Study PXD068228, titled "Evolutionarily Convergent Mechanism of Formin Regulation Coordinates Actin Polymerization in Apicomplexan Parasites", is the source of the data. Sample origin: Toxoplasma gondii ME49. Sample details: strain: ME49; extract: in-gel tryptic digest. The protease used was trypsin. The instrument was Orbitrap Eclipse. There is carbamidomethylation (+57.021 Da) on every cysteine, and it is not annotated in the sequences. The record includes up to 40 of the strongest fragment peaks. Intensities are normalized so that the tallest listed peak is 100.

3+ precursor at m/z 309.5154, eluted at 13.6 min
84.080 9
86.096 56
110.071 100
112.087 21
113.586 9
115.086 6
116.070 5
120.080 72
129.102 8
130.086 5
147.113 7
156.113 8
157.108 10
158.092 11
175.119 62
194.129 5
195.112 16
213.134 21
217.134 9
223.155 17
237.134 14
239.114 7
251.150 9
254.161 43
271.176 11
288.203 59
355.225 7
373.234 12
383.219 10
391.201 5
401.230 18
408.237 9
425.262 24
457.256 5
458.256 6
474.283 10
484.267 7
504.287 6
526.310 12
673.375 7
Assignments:
mz,ion
175.119,y1 +R
288.203,y2 +I
425.262,y3 +H
213.134,y3²⁺
526.310,y4 +T
673.375,y5 +F
254.161,b2 +RP
401.230,b3 +F
157.108,y1-H2O
158.092,y1-NH3
271.176,y2-NH3
408.237,y3-NH3
237.134,b2-NH3
383.219,b3-H2O
484.267,b4-H2O
373.234,a3
223.155,int HI-CO
239.114,int TH
251.150,int HI
86.096,immonium L/I
110.071,immonium H
112.087,immonium R-NH3
120.080,immonium F
Top candidate: RPFTHIR
Conf.: 0.99
Calculated mass: 925.5246 Da